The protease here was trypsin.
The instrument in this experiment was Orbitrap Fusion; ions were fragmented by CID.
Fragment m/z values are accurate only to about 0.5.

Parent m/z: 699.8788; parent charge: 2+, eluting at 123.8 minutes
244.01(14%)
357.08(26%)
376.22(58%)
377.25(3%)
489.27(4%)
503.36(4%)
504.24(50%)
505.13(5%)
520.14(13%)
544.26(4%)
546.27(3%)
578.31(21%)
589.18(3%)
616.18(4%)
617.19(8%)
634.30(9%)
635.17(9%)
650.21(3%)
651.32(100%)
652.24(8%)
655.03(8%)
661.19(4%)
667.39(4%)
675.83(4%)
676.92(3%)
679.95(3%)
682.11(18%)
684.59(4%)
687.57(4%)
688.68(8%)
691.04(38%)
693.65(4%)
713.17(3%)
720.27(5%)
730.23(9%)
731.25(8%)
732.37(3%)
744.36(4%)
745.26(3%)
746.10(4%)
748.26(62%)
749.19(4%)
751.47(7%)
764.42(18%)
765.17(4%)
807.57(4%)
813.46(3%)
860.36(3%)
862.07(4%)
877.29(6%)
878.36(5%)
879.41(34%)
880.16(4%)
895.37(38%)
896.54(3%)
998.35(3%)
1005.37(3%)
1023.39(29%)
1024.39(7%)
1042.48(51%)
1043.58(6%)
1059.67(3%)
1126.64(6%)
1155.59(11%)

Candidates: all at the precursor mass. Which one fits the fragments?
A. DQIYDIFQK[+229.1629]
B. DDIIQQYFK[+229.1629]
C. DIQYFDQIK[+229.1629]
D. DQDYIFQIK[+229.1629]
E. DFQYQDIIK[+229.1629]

A, which is DQIYDIFQK[+229.1629].

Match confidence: confident, 99%
Matched peaks:
376.22  y1
504.24  y2
651.32  y3
764.42  y4
879.41  y5
1042.48  y6
1155.59  y7
578.31  y7++
244.01  b2
357.08  b3
520.14  b4
635.17  b5
748.26  b6
895.37  b7
1023.39  b8
634.30  y3-NH3
617.19  b5-H2O
730.23  b6-H2O
877.29  b7-H2O
1005.37  b8-H2O
720.27  a6
691.04  precursor-H2O++
377.25  y1 iso1
505.13  y2 iso1
652.24  y3 iso1
749.19  b6 iso1
896.54  b7 iso1
1043.58  y6 iso1